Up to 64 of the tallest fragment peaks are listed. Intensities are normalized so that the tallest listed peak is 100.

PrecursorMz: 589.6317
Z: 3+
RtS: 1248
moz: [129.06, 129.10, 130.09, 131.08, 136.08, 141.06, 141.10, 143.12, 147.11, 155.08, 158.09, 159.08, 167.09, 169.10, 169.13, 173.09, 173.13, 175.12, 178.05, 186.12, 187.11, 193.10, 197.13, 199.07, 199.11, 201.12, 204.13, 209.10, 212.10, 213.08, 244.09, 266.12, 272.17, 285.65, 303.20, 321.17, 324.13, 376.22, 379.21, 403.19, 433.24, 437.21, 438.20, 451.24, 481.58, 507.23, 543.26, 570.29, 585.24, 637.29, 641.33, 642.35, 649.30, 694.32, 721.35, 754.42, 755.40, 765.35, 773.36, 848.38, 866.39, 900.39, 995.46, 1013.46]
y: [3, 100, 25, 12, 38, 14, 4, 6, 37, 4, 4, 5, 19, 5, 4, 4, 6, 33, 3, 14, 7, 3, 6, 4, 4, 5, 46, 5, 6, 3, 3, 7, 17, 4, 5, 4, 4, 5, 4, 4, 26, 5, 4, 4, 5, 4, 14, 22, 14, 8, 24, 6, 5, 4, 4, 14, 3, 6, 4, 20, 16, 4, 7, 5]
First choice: [+57.0215]-IAHEEGATFIAHGATGK
Probability: 0.45
Other candidates: IAH[+57.0215]EEGATFIAHGATGK (confidence 0.25)
Measured neutral mass: 1765.873 Da
Ions assigned (first sequence):
mz,ion
147.11,y1
204.13,y2
376.22,y4
433.24,y5
570.29,y6
285.65,y6^2
641.33,y7
321.17,y7^2
754.42,y8
451.24,y9^2
379.21,b3
637.29,b5
694.32,b6
765.35,b7
866.39,b8
1013.46,b9
507.23,b9^2
129.10,y1-H2O
130.09,y1-NH3
186.12,y2-H2O
187.11,y2-NH3
848.38,b8-H2O
995.46,b9-H2O
773.36,b15-H2O^2
143.12,a1
129.06,internal GA
131.08,internal TG-CO
141.06,internal TG-H2O
155.08,internal AT-H2O
159.08,internal TG
173.09,internal AT
209.10,internal AH
266.12,internal AHG

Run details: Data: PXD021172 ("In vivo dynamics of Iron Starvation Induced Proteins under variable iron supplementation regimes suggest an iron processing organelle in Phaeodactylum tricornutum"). Material from Phaeodactylum tricornutum was analysed. Digestion of the proteins employed trypsin. Run on Q Exactive Plus.